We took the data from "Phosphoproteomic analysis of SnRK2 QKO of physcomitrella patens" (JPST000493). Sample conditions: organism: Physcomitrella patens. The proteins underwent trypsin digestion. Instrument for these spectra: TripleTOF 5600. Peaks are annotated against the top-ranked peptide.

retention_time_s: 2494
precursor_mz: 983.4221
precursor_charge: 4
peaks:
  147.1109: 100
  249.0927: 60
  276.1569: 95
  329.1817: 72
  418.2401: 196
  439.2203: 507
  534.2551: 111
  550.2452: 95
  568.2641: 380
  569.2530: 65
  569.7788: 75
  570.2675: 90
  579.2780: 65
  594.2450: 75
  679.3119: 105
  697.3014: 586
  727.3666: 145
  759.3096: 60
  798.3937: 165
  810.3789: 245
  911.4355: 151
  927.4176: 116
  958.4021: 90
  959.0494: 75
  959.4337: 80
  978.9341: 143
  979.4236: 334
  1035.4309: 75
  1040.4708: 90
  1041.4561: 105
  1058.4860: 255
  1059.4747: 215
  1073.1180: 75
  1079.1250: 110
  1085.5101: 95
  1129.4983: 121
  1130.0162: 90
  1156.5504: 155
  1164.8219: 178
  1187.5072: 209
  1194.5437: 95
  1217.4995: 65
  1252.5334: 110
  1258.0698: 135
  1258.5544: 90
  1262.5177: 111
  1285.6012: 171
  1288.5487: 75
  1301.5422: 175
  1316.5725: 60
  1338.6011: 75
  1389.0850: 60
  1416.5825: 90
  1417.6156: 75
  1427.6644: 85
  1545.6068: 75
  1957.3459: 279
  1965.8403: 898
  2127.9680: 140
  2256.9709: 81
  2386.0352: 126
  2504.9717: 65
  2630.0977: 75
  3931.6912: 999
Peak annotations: parent^2 (1965.84), y5 (697.30), y3 (439.22), y4 (568.26), y8 (1058.49), y6 (810.38), y9 (1187.51), b32^3 (1164.82), y10 (1301.54), b13 (1285.60), b8 (798.39), b12 (1156.55), y7 (911.44), b7 (727.37), parent-18^4 (978.93), b21 (2127.97), b24^2 (1258.07), b23 (2386.04), b11-18^2 (534.26), y20^2 (1252.53), y8-17 (1041.46), y1 (147.11), y2 (276.16), y4-18 (550.25), b11 (1085.51), b12-17^2 (570.27), b27^3 (958.40), y8-18 (1040.47), y11 (1416.58), b15 (1427.66), b22 (2256.97), y12 (1545.61), b12-18^2 (569.78), b25 (2630.10), b14-18 (1338.60), b3 (329.18)
Top hit: KAEPETAAEGTAEAAAENKEEEEEDNEM(ox)TLEEYEK [0.99]
PTMs: oxidation on M28; Molecular formula: C160H248N40O73S; Precursor error: -1.3 ppm; Share of listed intensity explained: 62%; Cleavages seen: 21 of 34